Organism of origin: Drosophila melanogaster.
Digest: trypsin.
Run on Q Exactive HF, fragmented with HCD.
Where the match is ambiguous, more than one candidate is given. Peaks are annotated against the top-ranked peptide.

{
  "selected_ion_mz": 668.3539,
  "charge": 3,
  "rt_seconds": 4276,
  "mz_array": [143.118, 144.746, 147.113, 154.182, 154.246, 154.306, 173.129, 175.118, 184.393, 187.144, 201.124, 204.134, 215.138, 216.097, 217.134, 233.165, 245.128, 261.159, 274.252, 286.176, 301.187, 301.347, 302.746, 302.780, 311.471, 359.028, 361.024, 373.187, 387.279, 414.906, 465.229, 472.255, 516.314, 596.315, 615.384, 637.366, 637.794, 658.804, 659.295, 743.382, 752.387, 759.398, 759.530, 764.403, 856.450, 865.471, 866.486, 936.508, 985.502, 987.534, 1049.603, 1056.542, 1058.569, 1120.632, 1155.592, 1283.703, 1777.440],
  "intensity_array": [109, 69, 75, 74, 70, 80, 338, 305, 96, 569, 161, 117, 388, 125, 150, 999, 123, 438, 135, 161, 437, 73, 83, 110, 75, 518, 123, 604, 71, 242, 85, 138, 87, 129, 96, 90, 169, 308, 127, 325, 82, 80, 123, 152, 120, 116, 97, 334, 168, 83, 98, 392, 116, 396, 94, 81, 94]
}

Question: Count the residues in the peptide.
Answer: Its length is 18 residues.

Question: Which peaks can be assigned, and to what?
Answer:
  147.113 y1
  204.134 y2
  233.165 a2
  261.159 b2
  301.187 y3
  373.187 internal QPF
  472.255 internal PFQV
  596.315 y6
  743.382 y7
  764.403 y14++
  985.502 y9
  1056.542 y10

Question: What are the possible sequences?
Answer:
1) FLSQPFQVAEIFTGHPGK | secure, 99%
Apparently also in the isolation window: TLALALDLVYSR, 2+, precursor 667.89. Ions: y1 175.118, b2 215.138, b3 286.176, y5 637.366, y8 936.508, y9 1049.603, y10 1120.632